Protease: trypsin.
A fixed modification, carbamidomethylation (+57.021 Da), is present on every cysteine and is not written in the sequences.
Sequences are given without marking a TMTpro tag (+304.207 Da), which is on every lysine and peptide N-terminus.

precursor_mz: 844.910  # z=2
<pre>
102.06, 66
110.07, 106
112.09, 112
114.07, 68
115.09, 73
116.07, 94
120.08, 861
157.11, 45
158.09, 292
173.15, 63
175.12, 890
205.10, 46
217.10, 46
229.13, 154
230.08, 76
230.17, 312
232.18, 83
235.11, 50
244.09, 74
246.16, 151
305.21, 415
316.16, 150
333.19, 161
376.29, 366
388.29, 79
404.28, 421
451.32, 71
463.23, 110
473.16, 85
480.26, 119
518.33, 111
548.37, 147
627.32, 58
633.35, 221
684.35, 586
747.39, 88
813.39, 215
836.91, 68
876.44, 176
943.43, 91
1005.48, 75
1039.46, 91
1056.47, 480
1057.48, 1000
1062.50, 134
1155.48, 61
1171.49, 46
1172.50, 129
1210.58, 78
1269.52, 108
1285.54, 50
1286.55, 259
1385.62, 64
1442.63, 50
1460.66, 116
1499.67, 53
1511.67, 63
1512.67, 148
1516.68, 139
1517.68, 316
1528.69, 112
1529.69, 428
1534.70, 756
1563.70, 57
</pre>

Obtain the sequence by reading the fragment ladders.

Precursor at m/z 844.910 and 2+, hence neutral mass 1687.805 Da.

y series (read from the C-terminus; start 19.018, water plus a proton):
y1 175.12: +156.10 = R
y2 246.16: +71.04 = A
y3 333.19: +87.03 = S
y4 480.26: +147.07 = F
y5 627.32: +147.06 = F
y6 684.35: +57.03 = G
y7 813.39: +129.04 = E
y9 1056.47: +243.08 = a gap, perhaps D + Q, or E + N
y10 1171.49: +115.02 = D
y11 1285.54: +114.05 = N
Last y ion to whole peptide (MH+): 403.27 = V with the terminal +304.21

In the b series, reading runs from the N-terminus and begins at a proton (1.007):
b1 404.28: +403.27 = V with the terminal +304.21
b2 518.33: +114.05 = N
b3 633.35: +115.02 = D
b4 747.39: +114.04 = N
b5 876.44: +129.05 = E
b6 1005.48: +129.04 = E
b7 1062.50: +57.02 = G

Match: VNDNEEGFFSAR, calculated mass 1687.813 Da.

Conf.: 0.99
Peak annotations: 175.12: y1 | 246.16: y2 | 333.19: y3 | 480.26: y4 | 627.32: y5 | 684.35: y6 | 813.39: y7 | 1056.47: y9 | 1171.49: y10 | 1285.54: y11 | 404.28: b1 | 518.33: b2 | 633.35: b3 | 747.39: b4 | 876.44: b5 | 1005.48: b6 | 1062.50: b7 | 157.11: y1-H2O | 158.09: y1-NH3 | 229.13: y2-NH3 | 316.16: y3-NH3 | 463.23: y4-NH3 | 1039.46: y9-NH3 | 376.29: a1 | 205.10: internal GF | 217.10: internal FS-H2O | 230.08: internal ND | 235.11: internal FS | 244.09: internal NE | 473.16: internal NDNE | 102.06: imm. E | 112.09: imm. R-NH3 | 120.08: imm. F | 305.21: cleaved tag